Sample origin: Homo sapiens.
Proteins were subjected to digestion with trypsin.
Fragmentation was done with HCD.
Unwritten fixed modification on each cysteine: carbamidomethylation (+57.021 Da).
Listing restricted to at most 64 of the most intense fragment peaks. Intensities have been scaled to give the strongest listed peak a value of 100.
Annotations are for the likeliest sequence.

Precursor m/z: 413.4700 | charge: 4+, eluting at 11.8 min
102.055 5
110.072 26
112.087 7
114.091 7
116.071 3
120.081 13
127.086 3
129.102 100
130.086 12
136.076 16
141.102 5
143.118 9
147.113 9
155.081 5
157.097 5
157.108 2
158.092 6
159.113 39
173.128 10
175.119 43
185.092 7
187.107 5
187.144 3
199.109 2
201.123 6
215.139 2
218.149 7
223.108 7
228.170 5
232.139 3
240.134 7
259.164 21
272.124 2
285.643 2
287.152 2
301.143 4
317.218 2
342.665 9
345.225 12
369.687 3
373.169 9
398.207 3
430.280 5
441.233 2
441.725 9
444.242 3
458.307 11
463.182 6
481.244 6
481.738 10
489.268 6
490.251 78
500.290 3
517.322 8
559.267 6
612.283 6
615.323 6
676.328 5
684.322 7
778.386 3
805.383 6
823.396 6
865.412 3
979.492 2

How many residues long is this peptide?
A total of 14 residues.

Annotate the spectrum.
175.119 -> y(1), 517.322 -> y(4), 259.164 -> y(4)^2+, 398.207 -> y(6)^2+, 441.725 -> y(7)^2+, 979.492 -> y(8), 490.251 -> y(8)^2+, 612.283 -> y(10)^2+, 676.328 -> y(11)^2+, 201.123 -> b(2), 157.108 -> y(1)-H2O, 158.092 -> y(1)-NH3, 500.290 -> y(4)-NH3, 615.323 -> y(5)-NH3, 778.386 -> y(6)-NH3, 865.412 -> y(7)-NH3, 481.244 -> y(8)-H2O^2+, 481.738 -> y(8)-NH3^2+, 173.128 -> a(2), 373.169 -> internal KED, 444.242 -> internal SVKE, 463.182 -> internal DPSY, 102.055 -> Imm-E, 112.087 -> Imm-R-NH3, 136.076 -> Imm-Y

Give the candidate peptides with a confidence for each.
LSVKEDPSYDSVRR (prob. 0.90)

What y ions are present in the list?
y1, y4, y6, y7, y8, y10 and y11.

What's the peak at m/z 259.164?
Peak at m/z 259.164, assigned y(4)^2+: the last 4 residues (SVRR), charge 2+.

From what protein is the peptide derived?
Friend leukemia integration 1 transcription factor (FLI1, Q01543), residues 214 to 227.